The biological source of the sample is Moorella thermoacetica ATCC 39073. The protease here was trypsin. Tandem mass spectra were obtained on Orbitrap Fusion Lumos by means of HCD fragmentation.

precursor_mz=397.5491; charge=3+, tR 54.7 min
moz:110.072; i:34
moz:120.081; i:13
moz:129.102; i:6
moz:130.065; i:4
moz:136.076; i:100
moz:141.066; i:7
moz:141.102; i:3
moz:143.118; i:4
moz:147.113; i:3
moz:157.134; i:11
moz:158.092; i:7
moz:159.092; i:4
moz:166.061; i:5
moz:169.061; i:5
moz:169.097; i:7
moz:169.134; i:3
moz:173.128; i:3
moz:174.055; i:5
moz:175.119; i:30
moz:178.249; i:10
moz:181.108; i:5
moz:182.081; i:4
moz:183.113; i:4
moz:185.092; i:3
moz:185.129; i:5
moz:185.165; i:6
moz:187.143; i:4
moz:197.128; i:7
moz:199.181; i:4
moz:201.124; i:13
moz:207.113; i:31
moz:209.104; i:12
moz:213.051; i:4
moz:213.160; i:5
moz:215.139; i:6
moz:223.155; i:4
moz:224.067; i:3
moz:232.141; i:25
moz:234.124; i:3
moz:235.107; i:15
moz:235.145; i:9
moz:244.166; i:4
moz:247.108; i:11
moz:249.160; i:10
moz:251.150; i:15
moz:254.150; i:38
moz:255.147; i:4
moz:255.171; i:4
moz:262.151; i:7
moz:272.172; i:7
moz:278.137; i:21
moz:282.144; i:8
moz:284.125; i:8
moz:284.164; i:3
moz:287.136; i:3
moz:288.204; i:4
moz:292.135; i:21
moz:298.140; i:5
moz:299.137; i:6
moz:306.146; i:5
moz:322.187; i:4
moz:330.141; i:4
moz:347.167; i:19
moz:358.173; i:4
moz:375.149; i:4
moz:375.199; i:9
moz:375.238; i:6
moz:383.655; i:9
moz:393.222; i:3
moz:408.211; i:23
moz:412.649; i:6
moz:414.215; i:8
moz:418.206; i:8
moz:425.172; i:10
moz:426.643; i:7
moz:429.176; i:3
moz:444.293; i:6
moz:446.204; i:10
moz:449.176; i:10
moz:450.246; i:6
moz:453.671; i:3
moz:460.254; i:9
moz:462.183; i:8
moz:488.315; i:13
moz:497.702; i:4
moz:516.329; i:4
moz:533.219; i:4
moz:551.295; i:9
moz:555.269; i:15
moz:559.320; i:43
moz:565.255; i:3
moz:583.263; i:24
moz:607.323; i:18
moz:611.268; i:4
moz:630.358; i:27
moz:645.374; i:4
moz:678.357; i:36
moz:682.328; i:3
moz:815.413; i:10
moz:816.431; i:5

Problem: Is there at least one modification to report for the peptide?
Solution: Negative.

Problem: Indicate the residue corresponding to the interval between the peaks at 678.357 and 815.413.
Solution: A residue mass of 137.059, that of histidine (H), matches the observed gap of 137.056.

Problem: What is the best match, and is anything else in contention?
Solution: VYIHAFLDGR
Confidence: 99%
Not ruled out: n/a

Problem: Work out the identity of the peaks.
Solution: 175.119 [y1+], 232.141 [y2+], 347.167 [y3+], 460.254 [y4+], 607.323 [y5+], 678.357 [y6+], 815.413 [y7+], 408.211 [y7++], 158.092 [y1-NH3+], 330.141 [y3-NH3+], 235.145 [a2+], 322.187 [IHA internal], 414.215 [YIH internal], 110.072 [immonium H], 120.081 [immonium F], 136.076 [immonium Y]

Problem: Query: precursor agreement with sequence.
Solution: That is an error of +0.9 ppm, since the calculated m/z is 397.5487.

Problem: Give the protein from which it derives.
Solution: 2,3-bisphosphoglycerate-independent phosphoglycerate mutase (gpmI, Q2RLT9), residues 147 to 156; the same sequence is also encoded elsewhere (other genes: 1).

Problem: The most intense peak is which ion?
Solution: What appears at m/z 136.076 is immonium Y, namely the immonium ion of tyrosine.

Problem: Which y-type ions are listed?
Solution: y1, y2, y3, y4, y5, y6 and y7.